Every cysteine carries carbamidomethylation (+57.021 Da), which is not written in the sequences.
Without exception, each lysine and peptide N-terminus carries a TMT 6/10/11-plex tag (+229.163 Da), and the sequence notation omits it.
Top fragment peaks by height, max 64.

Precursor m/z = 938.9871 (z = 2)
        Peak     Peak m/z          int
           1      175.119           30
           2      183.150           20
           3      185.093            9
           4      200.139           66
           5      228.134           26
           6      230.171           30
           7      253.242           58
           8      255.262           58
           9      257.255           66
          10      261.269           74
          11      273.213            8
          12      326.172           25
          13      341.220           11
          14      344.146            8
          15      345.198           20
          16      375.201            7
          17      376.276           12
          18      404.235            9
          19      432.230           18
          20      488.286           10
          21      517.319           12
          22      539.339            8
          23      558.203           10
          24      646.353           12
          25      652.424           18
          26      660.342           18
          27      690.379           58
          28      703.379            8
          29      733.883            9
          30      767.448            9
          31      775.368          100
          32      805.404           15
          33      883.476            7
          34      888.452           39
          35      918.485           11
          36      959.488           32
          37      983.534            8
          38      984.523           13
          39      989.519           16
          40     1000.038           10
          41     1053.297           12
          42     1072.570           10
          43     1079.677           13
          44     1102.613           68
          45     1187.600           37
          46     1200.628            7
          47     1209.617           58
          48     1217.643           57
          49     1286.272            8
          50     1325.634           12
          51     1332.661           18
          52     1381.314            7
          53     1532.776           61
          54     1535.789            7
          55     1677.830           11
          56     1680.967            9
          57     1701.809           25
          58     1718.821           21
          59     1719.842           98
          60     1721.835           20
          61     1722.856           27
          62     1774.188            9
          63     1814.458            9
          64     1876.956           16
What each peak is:
- y1, 175.119
- y3, 375.201
- y4, 488.286
- y6, 690.379
- y7, 805.404
- y8, 918.485
- y9, 989.519
- y10, 1102.613
- y11, 1217.643
- y12, 1332.661
- y14, 1532.776
- b1, 345.198
- b2, 432.230
- b4, 660.342
- b5, 775.368
- b6, 888.452
- b7, 959.488
- b8, 1072.570
- b9, 1187.600
- a2, 404.235
- a3, 517.319
- internal LDD, 344.146
- tag ion, 230.171
Candidates, best first: {"DSLDDLALDTTLAER": "99%"}
Error: -1.7 ppm | Share of listed intensity explained: 43% | Cleavages seen: 12 of 14 | Protein match: Uncharacterized protein (MGAL_10B077145, A0A8B6GH77) | Protein positions: 19-33 | Protein's organism: Mytilus galloprovincialis | Precursor neutral mass: 1875.960 Da

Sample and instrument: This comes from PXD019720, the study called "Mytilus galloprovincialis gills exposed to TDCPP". In terms of species, the sample is from Mytilus galloprovincialis. The sample: run type: fraction series; material: gills; mixed conditions: control, solvent control (acetone) and TDCPP 10 µg/L at 7 and 28 days; extract: high pH reversed-phase peptide fraction; fraction: fraction 1. The protein sample was treated with trypsin for digestion. Which instrument? LTQ Orbitrap Elite.